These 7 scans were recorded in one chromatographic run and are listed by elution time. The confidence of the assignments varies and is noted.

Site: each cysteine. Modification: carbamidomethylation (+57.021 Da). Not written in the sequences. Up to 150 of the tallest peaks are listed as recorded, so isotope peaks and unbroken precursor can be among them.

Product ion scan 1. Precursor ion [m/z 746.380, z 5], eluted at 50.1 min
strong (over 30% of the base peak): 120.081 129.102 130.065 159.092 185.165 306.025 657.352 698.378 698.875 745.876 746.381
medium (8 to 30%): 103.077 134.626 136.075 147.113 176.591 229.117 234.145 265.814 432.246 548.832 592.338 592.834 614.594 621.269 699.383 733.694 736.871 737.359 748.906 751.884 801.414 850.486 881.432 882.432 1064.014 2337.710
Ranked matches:
1) LVKAFQYVETHGEVCPANWTPDSPTIKPSPAASK at M+2 | 0.80
2) LVKAFQYVETHGEVCPAN[+0.9840]WTPDSPTIKPSPAASK at M+1 | 0.10
Fragment matches, assuming the first: 147.113 y1+ +K, 234.145 y2+ +S, 657.352 y7+, 548.832 y11++, 592.338 y12++ +S, 698.378 y14++ +PD, 748.906 y15++ +T, 850.486 b7+, 751.884 b13++, 801.414 b14++ +V, 881.432 b15++ +C, 129.102 y1-H2O+, 185.165 a2+, 229.117 int. VE, 120.081 imm(F), 136.075 imm(Y), 159.092 imm(W), 698.875 y14++ M+1, 699.383 y14++ M+2

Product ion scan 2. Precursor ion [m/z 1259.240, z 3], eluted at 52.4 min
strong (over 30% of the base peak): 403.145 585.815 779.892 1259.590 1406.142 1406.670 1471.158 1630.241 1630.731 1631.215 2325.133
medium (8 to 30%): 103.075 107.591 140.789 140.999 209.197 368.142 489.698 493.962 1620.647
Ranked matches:
1) SGEELDGFEGEASSTSMISGASSPYQPTTEPVSQRR at M+1 | 0.60
Fragment matches: 585.815 y10++, 779.892 y13++ +PYQ, 1630.241 y31++, 403.145 b4+, 1630.731 y31++ M+1

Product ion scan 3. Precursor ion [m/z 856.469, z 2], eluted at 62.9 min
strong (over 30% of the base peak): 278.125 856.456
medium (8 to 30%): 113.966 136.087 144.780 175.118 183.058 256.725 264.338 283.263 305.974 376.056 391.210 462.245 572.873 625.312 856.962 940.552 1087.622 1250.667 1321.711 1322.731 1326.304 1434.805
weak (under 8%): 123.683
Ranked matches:
1) [+26.0157]-HNIAYFPQIVSVAAR | 0.35
Fragment matches: 175.118 y1+ +R, 940.552 y9+, 1087.622 y10+ +F, 1250.667 y11+ +Y, 1321.711 y12+ +A, 1434.805 y13+ +I, 278.125 b2+ +[+26.0157]-HN, 391.210 b3+ +I, 462.245 b4+ +A, 625.312 b5+ +Y, 136.087 a1+

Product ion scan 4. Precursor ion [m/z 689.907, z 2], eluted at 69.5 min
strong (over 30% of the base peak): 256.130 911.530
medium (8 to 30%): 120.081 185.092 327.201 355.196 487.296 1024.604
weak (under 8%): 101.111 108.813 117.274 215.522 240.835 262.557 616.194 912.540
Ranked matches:
1) [+42.0106]-AAAVLPVLDLAQR | 0.40
Fragment matches: 487.296 y4+, 911.530 y8+, 1024.604 y9+ +L, 185.092 b2+ +[+42.0106]-AA, 256.130 b3+ +A, 355.196 b4+ +V, 327.201 a4+, 912.540 y8+ M+1

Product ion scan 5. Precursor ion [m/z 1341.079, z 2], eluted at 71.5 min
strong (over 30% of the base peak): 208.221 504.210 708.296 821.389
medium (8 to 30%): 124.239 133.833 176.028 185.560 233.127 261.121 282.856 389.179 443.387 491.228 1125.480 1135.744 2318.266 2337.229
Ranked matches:
1) [+26.0157]-YAQDFGLVEEACFPYTGTDSPCK | 0.40
Fragment matches: 491.228 y4+, 1125.480 y10+, 261.121 b2+ +[+26.0157]-YA, 389.179 b3+ +Q, 504.210 b4+ +D, 708.296 b6+ +FG, 821.389 b7+ +L, 233.127 a2+

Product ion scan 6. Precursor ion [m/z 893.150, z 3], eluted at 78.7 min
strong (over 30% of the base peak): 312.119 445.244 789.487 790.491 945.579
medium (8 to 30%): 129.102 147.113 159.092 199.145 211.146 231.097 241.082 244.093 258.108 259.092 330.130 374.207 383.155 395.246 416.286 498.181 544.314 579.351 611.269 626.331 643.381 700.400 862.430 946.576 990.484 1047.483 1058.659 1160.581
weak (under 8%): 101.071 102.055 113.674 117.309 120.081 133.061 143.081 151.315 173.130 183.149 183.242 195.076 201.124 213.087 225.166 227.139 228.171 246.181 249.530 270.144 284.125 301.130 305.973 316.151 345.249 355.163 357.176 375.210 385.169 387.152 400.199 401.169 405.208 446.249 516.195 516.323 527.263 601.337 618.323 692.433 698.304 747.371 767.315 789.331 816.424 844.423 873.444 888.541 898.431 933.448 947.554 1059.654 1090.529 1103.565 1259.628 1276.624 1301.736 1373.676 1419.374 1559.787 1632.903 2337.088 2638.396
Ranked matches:
1) EEAADLSSLKSMLDQLGVPLYAVVK at M+1 | 0.99
Molecular formula: C119H198N28O39S; Stretches of unproven order: L6-K10, S11-L13, D14-Q15, G17-V18
Fragment matches: 147.113 y1+ +K, 246.181 y2+ +V, 345.249 y3+ +V, 173.130 y3++, 416.286 y4+ +A, 579.351 y5+ +Y, 692.433 y6+ +L, 789.487 y7+ +P, 395.246 y7++, 945.579 y9+ +GV, 1058.659 y10+ +L, 1301.736 y12+ +DQ, 1632.903 y15+ +SML, 259.092 b2+ +EE, 330.130 b3+ +A, 401.169 b4+ +A, 516.195 b5+ +D, 129.102 y1-H2O+, 228.171 y2-H2O+, 241.082 b2-H2O+, 312.119 b3-H2O+, 383.155 b4-H2O+, 498.181 b5-H2O+, 611.269 b6-H2O+, 698.304 b7-H2O+, 102.055 a1+, 231.097 a2+, 143.081 int. AA, 183.149 int. PL-CO, 199.145 int. VV, 201.124 int. LS, 211.146 int. PL, 244.093 int. DQ, 258.108 int. AAD, 316.151 int. DLS, 357.176 int. LDQ, 374.207 int. PLY, 387.152 int. EAAD, 445.244 int. PLYA, 544.314 int. PLYAV, 643.381 int. PLYAVV, 101.071 imm(Q), 375.210 int. PLY M+1, 446.249 int. PLYA M+1, 790.491 y7+ M+1, 946.576 y9+ M+1, 1059.654 y10+ M+1

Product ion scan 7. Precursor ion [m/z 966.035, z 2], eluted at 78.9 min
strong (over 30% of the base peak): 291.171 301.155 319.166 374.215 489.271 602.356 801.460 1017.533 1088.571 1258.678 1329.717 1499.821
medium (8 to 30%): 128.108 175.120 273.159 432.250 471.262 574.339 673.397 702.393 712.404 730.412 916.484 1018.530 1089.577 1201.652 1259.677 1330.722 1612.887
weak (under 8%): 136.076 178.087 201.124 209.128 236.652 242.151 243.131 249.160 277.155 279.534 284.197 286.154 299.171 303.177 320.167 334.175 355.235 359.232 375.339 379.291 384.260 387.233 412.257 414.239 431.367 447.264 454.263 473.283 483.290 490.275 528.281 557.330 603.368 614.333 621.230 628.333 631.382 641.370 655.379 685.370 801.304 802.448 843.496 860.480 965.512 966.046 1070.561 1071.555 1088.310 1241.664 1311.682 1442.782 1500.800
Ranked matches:
1) [+42.0106]-LYIGLAGLATDVQTVAQR | 0.85
Molecular formula: C86H143N23O27; Stretches of unproven order: L1-Y2
Fragment matches: 175.120 y1+ +R, 303.177 y2+ +Q, 374.215 y3+ +A, 473.283 y4+ +V, 574.339 y5+ +T, 702.393 y6+ +Q, 801.460 y7+ +V, 916.484 y8+ +D, 1017.533 y9+ +T, 1088.571 y10+ +A, 1201.652 y11+ +L, 1258.678 y12+ +G, 1329.717 y13+ +A, 1442.782 y14+ +L, 1499.821 y15+ +G, 1612.887 y16+ +I, 319.166 b2+ +[+42.0106]-LY, 432.250 b3+ +I, 489.271 b4+ +G, 602.356 b5+ +L, 673.397 b6+ +A, 730.412 b7+ +G, 843.496 b8+ +L, 286.154 y2-NH3+, 685.370 y6-NH3+, 1070.561 y10-H2O+, 1241.664 y12-NH3+, 301.155 b2-H2O+, 414.239 b3-H2O+, 471.262 b4-H2O+, 655.379 b6-H2O+, 712.404 b7-H2O+, 128.108 a1+, 291.171 a2+, 201.124 int. TV, 242.151 int. GLA, 249.160 int. YI-CO, 277.155 int. YI, 284.197 int. IGL, 299.171 int. VAQ, 334.175 int. YIG, 355.235 int. IGLA, 447.264 int. YIGL, 136.076 imm(Y), 320.167 b2+ M+1, 490.275 b4+ M+1, 1018.530 y9+ M+1, 1071.555 y10-H2O+ M+1, 1089.577 y10+ M+1, 1259.677 y12+ M+1, 1330.722 y13+ M+1

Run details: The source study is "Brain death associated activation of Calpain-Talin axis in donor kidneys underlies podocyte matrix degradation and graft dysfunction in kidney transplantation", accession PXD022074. The sample under study is from Homo sapiens. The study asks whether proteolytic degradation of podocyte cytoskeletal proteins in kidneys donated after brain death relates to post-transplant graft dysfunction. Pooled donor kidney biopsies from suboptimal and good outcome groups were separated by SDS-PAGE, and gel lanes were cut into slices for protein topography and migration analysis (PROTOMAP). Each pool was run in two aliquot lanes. Sample details: run type: fraction series; material: kidney cortex biopsy, pooled; fraction: gel slice 20. Proteolysis: trypsin. These spectra were measured on Q Exactive HF.